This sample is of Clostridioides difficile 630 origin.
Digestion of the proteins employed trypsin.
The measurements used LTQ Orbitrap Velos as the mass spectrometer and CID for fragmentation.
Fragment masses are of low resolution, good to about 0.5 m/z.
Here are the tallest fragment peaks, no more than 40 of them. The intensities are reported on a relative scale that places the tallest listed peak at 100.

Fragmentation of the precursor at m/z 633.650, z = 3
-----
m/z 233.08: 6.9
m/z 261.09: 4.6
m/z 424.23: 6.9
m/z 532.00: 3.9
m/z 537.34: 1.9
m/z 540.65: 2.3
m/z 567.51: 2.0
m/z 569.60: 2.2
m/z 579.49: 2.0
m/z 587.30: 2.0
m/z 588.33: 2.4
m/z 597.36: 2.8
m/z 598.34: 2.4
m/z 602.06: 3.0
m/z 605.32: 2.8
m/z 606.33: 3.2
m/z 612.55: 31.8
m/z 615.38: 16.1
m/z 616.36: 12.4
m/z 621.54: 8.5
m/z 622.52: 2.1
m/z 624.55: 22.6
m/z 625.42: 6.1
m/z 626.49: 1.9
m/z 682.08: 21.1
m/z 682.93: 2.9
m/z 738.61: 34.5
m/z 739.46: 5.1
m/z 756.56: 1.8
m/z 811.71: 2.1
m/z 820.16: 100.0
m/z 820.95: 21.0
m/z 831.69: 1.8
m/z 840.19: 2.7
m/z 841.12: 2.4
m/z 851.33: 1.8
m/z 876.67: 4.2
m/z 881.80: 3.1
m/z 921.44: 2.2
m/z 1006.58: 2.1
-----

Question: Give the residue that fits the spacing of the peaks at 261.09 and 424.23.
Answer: Peak-to-peak difference 163.14; matches tyrosine (Y), residue mass 163.06.

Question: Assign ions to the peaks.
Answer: 532.00 y9^2, 624.55 y11^2, 682.08 y12^2, 738.61 y13^2, 820.16 y14^2, 876.67 y15^2, 261.09 b2, 424.23 b3, 537.34 b4, 615.38 y11-H2O^2, 233.08 a2

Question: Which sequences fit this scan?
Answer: M(ox)IYLDNAATTYPKPER (confident)

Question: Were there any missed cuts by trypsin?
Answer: None were missed.